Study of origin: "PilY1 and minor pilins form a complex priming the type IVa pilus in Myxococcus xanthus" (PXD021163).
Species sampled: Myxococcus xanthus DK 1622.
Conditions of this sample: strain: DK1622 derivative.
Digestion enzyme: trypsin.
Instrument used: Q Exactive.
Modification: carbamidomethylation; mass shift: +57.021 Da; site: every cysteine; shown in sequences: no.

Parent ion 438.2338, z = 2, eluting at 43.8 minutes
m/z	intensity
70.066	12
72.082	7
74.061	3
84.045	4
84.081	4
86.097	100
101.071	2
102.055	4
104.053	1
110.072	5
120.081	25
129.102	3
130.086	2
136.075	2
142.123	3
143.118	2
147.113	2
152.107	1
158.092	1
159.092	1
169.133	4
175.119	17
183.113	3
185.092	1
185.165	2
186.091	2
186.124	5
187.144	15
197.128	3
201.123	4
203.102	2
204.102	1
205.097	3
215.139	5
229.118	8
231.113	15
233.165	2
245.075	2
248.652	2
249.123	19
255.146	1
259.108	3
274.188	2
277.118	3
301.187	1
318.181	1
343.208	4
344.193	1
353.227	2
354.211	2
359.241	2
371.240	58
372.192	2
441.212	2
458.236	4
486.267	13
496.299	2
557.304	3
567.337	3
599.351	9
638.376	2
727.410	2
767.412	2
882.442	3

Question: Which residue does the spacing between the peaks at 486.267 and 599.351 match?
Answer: The residue matching the gap of 113.084 is leucine or isoleucine (L/I), residue mass 113.084.

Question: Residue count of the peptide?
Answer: 7 amino acid residues.

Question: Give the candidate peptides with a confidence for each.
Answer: EFLDPVR
Assignment confidence: 0.99

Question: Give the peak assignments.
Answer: 70.07 (imm. P); 72.08 (imm. V); 84.05 (imm. E-H2O); 86.10 (imm. L/I); 102.06 (a1+); 120.08 (imm. F); 158.09 (y1-NH3+); 169.13 (internal PV-CO); 175.12 (y1+); 197.13 (internal PV); 201.12 (internal LD-CO); 229.12 (internal LD); 249.12 (a2+); 259.11 (b2-H2O+); 274.19 (y2+); 277.12 (b2+); 353.23 (y3-H2O+); 354.21 (y3-NH3+); 371.24 (y3+); 372.19 (b3-H2O+); 486.27 (y4+); 599.35 (y5+)
Likely interfering peptide: LTTLDEAAHAIR, 3+, precursor 437.57. Ions: 215.14 (b2+); 359.24 (y3+); 496.30 (y4+); 567.34 (y5+); 638.38 (y6+); 767.41 (y7+); 882.44 (y8+)